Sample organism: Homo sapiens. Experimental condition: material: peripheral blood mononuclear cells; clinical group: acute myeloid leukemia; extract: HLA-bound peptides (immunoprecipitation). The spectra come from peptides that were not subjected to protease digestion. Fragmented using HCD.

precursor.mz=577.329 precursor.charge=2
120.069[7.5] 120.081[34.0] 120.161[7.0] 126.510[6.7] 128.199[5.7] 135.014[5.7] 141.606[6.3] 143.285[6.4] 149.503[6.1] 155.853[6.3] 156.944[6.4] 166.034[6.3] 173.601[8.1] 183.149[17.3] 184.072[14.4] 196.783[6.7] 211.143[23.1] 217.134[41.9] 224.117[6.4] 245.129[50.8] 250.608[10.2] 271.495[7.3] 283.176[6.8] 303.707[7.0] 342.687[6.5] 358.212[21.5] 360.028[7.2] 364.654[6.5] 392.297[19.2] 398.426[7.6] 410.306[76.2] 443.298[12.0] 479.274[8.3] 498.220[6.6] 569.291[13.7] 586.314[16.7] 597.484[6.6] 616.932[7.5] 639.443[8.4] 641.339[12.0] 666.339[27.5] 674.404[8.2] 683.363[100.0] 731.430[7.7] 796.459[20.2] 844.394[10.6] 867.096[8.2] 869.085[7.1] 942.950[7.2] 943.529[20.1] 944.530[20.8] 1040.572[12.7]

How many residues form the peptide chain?
It contains 9 residues.

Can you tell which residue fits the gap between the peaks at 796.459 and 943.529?
The match is phenylalanine (F): gap 147.070, residue mass 147.068.

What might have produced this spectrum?
LPFIPPQRW
Assignment confidence: 99%

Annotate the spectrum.
y5+ (683.363), immonium F (120.081), y5-NH3+ (666.339), b2+ (211.143), b3+ (358.212), y7+ M+1 (944.530), y6+ (796.459), y7+ (943.529), a2+ (183.149), y4+ (586.314), y4-NH3+ (569.291), y8+ (1040.572), internal-PPQR (479.274)